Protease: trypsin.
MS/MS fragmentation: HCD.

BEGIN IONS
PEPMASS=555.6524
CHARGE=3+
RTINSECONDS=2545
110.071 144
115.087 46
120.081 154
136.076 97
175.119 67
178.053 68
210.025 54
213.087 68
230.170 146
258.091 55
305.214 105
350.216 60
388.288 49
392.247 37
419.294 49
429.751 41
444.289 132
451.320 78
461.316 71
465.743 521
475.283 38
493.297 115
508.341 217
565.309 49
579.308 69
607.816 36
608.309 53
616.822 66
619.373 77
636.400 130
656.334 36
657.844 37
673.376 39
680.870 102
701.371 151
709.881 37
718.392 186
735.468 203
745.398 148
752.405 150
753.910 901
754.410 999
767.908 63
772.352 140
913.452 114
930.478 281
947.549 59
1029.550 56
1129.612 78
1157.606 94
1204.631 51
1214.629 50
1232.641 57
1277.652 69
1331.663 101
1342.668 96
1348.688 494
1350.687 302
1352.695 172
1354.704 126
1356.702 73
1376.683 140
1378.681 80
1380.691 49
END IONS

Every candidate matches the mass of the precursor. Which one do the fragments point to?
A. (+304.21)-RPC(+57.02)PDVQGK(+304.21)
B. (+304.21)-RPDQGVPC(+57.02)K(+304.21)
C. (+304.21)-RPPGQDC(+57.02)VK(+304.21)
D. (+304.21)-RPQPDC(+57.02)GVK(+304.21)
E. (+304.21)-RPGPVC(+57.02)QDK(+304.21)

Final answer: A, (+304.21)-RPC(+57.02)PDVQGK(+304.21). In terms of matched b and y ions, the counts are 15 for A, 5 for B, 5 for C, 6 for D and 5 for E.

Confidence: very high
Marked peaks: {"465.743": "b5++", "930.478": "b5", "508.341": "y2", "735.468": "y4", "718.392": "b3", "701.371": "b3-NH3", "636.400": "y3", "913.452": "b5-NH3", "305.214": "intact tag", "1157.606": "b7", "451.320": "y1", "1129.612": "a7", "619.373": "y3-NH3", "461.316": "b1", "579.308": "b7++", "947.549": "y6", "1029.550": "b6", "1204.631": "y8", "1214.629": "b8", "607.816": "b8++"}